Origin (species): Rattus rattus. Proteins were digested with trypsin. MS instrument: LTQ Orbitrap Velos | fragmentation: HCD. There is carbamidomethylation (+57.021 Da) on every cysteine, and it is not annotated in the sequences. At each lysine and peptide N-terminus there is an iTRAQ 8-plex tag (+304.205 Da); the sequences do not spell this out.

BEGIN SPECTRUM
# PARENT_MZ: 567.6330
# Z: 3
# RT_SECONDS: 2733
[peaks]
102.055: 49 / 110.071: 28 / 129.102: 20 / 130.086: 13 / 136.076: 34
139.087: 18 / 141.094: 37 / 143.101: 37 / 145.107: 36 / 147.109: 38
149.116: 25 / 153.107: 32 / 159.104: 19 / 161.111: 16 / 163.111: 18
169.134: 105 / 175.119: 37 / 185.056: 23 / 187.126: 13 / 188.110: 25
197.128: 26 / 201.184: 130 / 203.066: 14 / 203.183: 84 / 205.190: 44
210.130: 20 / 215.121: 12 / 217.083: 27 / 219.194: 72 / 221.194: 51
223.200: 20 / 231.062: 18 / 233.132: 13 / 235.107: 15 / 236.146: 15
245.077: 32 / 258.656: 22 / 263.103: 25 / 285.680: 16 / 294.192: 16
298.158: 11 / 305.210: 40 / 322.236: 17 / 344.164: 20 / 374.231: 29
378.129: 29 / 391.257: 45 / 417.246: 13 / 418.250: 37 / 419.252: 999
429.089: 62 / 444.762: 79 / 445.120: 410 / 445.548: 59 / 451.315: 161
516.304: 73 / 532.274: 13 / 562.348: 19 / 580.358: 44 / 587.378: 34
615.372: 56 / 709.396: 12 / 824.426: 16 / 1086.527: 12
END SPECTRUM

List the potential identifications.
NPVFDDEEK (0.99)

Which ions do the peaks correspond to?
102.055: imm E; 169.134: internal-PV-CO; 197.128: internal-PV; 203.066: internal-DD-CO; 217.083: internal-DE-CO; 231.062: internal-DD; 235.107: internal-FD-CO; 245.077: internal-DE; 263.103: internal-FD; 305.210: whole tag; 378.129: internal-FDD; 391.257: a1; 419.252: b1; 451.315: y1; 516.304: b2; 562.348: y2-H2O; 580.358: y2; 587.378: a3; 615.372: b3; 709.396: y3; 824.426: y4; 1086.527: y6

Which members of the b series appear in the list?
b1, b2 and b3.

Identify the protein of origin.
ADP-ribosylation factor-binding protein GGA3 (Gga3, A0A0G2JV04, Rattus norvegicus), residues 166 to 174; the same sequence is also encoded elsewhere (other genes: 1).

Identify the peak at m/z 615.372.
m/z 615.372 is due to b3, that is, the first 3 residues (NPV), charge 1+.